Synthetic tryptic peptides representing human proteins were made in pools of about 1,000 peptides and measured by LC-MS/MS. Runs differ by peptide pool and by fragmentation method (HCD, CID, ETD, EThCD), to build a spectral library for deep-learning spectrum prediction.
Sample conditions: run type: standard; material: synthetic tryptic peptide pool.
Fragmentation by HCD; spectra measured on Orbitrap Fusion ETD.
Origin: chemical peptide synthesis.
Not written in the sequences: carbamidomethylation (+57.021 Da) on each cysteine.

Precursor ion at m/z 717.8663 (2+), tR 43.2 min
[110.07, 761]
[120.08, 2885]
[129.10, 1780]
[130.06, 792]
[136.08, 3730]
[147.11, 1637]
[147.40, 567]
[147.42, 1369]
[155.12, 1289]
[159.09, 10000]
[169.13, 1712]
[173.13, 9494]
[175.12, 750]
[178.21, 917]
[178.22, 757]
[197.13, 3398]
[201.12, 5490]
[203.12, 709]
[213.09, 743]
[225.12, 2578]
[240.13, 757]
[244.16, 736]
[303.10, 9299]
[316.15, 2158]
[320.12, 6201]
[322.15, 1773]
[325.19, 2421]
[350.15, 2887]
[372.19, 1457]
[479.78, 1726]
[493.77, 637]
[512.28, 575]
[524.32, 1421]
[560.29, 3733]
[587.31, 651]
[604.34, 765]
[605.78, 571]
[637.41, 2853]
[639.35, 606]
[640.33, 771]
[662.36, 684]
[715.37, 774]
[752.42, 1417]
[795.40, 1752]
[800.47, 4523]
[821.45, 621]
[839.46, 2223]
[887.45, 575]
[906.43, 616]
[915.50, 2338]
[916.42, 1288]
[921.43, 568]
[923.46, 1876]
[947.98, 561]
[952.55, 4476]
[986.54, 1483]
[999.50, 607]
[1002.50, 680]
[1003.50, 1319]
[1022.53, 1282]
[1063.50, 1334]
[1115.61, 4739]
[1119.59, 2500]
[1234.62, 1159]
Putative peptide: SLDPVQKALYWD (99%)
Calculated mass: 1433.7191 Da; Precursor error: -0.7 ppm; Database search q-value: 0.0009; Neutral mass: 1433.718 Da
Peak assignments: Y immonium (136.08), W immonium (159.09), int(PV-CO) (169.13), a2 (173.13), int(PV) (197.13), b2 (201.12), int(DP) (213.09), b3 (316.15), y2 (320.12), int(YW-CO) (322.15), int(PVQ) (325.19), int(YW) (350.15), b5 (512.28), int(PVQKA) (524.32), y9++ (560.29), int(PVQKAL) (637.41), b6 (640.33), y6 (795.40), b8-H2O (821.45), b8 (839.46), y7-NH3 (906.43), y7 (923.46), b9 (952.55), y8 (1022.53), b10 (1115.61), y9 (1119.59), y10 (1234.62)